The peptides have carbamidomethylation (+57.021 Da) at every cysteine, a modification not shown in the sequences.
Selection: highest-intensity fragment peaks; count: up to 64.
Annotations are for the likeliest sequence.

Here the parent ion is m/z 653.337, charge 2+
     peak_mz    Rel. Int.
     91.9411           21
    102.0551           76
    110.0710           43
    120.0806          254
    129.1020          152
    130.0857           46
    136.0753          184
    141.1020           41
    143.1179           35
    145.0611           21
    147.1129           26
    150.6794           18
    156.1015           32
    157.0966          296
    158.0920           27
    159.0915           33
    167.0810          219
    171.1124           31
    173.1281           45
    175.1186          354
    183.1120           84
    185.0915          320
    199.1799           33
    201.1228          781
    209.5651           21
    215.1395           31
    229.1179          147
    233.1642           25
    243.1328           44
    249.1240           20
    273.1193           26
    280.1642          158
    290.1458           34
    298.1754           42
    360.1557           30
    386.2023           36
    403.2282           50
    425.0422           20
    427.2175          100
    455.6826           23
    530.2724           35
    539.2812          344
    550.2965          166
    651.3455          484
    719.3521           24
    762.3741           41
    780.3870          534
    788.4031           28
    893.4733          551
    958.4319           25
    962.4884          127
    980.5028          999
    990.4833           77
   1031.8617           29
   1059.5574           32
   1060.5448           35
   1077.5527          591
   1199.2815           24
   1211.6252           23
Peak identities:
m/z 175.1186: y1 +R
m/z 290.1458: y2 +D
m/z 403.2282: y3 +L
m/z 550.2965: y4 +F
m/z 651.3455: y5 +T
m/z 780.3870: y6 +E
m/z 893.4733: y7 +L
m/z 980.5028: y8 +S
m/z 1077.5527: y9 +P
m/z 539.2812: y9^2
m/z 229.1179: b2 +DL
m/z 158.0920: y1-NH3
m/z 273.1193: y2-NH3
m/z 386.2023: y3-NH3
m/z 762.3741: y6-H2O
m/z 962.4884: y8-H2O
m/z 530.2724: y9-H2O^2
m/z 201.1228: a2
m/z 298.1754: a3
m/z 157.0966: PS-CO internal
m/z 167.0810: PS-H2O internal
m/z 185.0915: PS internal
m/z 215.1395: LE-CO internal
m/z 243.1328: LE internal
m/z 249.1240: TF internal
m/z 427.2175: PSLE internal
m/z 102.0551: immonium E
m/z 120.0806: immonium F
Candidates, best first:
#1 DLPSLETFLDR - 0.99
PTMs: none | Elemental formula: C58H92N14O20 | Calculated mass: 1304.6612 Da | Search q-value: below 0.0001

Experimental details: In terms of species, the sample is from Mytilus edulis. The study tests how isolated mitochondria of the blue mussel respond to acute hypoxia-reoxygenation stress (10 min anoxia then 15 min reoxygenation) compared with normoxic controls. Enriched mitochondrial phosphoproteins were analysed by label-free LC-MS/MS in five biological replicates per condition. Conditions of this sample: material: digestive gland mitochondria; extract: phosphoprotein enrichment; treatment: normoxic control. The protease here was trypsin. Instrument: Q Exactive.